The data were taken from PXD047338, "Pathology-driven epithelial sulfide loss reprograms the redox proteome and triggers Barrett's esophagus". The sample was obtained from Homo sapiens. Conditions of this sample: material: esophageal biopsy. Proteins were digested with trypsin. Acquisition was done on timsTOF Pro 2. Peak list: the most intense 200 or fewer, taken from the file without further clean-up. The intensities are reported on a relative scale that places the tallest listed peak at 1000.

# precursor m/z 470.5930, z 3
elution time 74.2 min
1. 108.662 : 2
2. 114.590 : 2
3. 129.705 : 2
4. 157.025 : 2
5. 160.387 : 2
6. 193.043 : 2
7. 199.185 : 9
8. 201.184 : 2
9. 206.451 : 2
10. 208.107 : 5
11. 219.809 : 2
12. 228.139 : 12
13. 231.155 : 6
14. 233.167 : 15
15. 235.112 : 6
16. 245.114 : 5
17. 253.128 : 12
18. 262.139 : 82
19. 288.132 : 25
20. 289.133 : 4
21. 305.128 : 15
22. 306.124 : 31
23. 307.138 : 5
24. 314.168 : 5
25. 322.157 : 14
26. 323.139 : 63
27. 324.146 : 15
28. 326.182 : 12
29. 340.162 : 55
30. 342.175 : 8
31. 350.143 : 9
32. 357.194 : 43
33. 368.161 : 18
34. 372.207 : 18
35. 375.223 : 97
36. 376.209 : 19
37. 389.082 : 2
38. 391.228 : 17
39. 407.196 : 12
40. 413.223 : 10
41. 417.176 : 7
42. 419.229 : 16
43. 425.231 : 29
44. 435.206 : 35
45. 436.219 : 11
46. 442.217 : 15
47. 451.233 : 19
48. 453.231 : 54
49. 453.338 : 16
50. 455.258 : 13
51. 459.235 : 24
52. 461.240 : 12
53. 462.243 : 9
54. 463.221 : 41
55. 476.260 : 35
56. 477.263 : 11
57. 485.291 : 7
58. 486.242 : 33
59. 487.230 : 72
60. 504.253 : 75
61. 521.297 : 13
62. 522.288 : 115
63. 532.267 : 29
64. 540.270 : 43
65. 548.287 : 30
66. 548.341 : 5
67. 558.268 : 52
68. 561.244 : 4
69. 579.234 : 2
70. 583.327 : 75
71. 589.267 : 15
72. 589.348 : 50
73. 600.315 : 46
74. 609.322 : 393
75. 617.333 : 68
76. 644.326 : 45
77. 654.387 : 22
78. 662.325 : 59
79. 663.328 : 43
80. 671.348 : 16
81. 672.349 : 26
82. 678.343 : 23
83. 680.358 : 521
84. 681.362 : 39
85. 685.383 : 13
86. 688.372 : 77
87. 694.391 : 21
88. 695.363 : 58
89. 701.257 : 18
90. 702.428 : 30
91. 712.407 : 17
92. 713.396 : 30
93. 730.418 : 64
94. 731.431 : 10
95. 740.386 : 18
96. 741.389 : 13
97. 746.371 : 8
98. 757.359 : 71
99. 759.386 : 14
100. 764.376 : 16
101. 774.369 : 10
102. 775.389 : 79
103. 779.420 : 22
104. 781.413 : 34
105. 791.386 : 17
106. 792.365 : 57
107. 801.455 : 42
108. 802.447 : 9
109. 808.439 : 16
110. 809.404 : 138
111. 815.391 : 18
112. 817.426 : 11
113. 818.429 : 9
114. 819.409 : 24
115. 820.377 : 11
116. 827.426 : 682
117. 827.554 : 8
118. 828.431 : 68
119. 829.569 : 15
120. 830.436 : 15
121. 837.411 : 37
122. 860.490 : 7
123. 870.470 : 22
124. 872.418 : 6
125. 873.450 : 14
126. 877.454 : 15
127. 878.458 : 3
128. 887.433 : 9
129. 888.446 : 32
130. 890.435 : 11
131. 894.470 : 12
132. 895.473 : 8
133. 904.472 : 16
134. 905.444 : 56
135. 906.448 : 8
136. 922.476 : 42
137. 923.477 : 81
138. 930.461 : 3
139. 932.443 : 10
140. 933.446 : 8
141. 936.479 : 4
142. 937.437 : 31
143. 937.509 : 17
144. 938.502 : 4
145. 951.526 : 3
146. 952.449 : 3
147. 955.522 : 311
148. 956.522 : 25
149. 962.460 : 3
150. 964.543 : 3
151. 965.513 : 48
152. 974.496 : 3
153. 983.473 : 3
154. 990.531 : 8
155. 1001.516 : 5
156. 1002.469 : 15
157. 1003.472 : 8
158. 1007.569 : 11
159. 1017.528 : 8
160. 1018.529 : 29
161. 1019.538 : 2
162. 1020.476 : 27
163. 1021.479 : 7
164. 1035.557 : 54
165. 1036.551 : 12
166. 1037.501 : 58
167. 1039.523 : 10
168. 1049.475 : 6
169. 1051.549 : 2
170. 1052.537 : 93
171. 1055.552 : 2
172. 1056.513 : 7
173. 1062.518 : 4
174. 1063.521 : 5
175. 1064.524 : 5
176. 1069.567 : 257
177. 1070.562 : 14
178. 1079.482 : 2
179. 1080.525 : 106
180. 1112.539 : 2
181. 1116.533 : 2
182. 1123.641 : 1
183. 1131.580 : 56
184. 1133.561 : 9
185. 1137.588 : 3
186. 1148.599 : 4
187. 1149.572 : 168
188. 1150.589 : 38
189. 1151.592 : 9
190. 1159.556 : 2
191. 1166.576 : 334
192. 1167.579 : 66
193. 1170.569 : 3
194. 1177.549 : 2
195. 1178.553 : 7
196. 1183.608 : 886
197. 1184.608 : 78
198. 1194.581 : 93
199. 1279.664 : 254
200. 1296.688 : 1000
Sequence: LLNNKFASFIDK
How sure: near certain
Mods: none; Elemental formula: C66H104N16O18; Calculated mass: 1408.7715 Da; Mass error: -10.1 ppm; Bond coverage: 10 of 11; From protein: Keratin, type II cytoskeletal 4 (KRT4, P19013); Organism: Homo sapiens; Measured neutral mass: 1408.757 Da; Order taken from the database: D11-K12
What each peak is:
- 245.11: y2-NH3
- 262.14: y2
- 342.18: internal-LNN
- 357.19: y9 3+
- 375.22: y3
- 419.23: internal-ASFI
- 455.26: b4
- 504.25: internal-NNKF
- 522.29: y4
- 609.32: y5
- 680.36: y6
- 681.36: y6 isotope
- 702.43: a6
- 712.41: b6-H2O
- 713.40: b6-NH3
- 730.42: b6
- 801.46: b7
- 809.40: y7-H2O
- 827.43: y7
- 828.43: y7 isotope
- 870.47: b8-H2O
- 937.51: y8-H2O
- 955.52: y8
- 956.52: y8 isotope
- 1007.57: a9
- 1018.53: b9-NH3
- 1019.54: b9-NH3 isotope
- 1035.56: b9
- 1051.55: y9-H2O
- 1052.54: y9-NH3
- 1069.57: y9
- 1070.56: y9 isotope
- 1166.58: y10-NH3
- 1167.58: y10-NH3 isotope
- 1183.61: y10
- 1184.61: y10 isotope
- 1279.66: y11-NH3
- 1296.69: y11